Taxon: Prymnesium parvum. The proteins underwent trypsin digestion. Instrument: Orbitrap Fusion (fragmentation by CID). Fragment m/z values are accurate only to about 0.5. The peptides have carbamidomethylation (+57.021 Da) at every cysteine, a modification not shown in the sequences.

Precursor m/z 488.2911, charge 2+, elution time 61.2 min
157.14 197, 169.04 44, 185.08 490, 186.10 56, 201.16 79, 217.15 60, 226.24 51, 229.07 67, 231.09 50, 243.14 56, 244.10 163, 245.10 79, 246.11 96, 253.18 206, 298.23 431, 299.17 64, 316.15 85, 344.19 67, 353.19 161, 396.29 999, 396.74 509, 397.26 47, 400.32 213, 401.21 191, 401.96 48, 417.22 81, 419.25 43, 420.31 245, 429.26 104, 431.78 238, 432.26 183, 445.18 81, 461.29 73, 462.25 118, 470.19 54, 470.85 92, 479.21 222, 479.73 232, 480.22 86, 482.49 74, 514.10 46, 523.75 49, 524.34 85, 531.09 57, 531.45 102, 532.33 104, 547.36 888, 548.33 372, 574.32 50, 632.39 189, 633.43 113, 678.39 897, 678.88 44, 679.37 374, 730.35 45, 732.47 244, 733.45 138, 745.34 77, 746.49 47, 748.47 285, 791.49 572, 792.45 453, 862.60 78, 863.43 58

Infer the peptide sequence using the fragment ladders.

With a charge of 2+, the precursor at m/z 488.2911 amounts to 974.568 Da as a neutral molecule.

y ladder (C-terminus first), start = water + proton (19.018):
y2 244.10: +225.08 = a gap that may be K/Q + P (this step gives no order)
y3 400.32: +156.22 = R
y4 547.36: +147.04 = F
y5 678.39: +131.03 = M
y6 791.49: +113.10 = L/I
y7 862.60: +71.11 = A
MH+ - last y ion: 112.97 = L/I

b-ion ladder, read starting at the N-terminus, from a single proton (1.007):
b2 185.08: +184.07 = a gap that may be A + L/I, or P + S (this step gives no order)
b3 298.23: +113.15 = L/I
b4 429.26: +131.03 = M
b6 732.47: +303.21 = a gap that may be F + R, or M(+15.99) + R (this step gives no order)
From the final b ion to the whole peptide (MH+ minus water): 225.09 = a gap that may be K/Q + P (this step gives no order)

These singly charged ions give only part of the sequence: LALMFR{225.08}. I and L are not distinguished.

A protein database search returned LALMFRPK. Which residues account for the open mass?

225.08: PK, 225.148 by calculation
Total: 974.574 Da calculated, 974.568 Da from the precursor.

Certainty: 99%
Assignments:
157.14  a2
185.08  b2
226.24  y2-H2O
244.10  y2
298.23  b3
396.29  y6++
400.32  y3
429.26  b4
431.78  y7++
479.21  precursor-H2O++
547.36  y4
548.33  y4 isotope
678.39  y5
732.47  b6
733.45  b6 isotope
791.49  y6
862.60  y7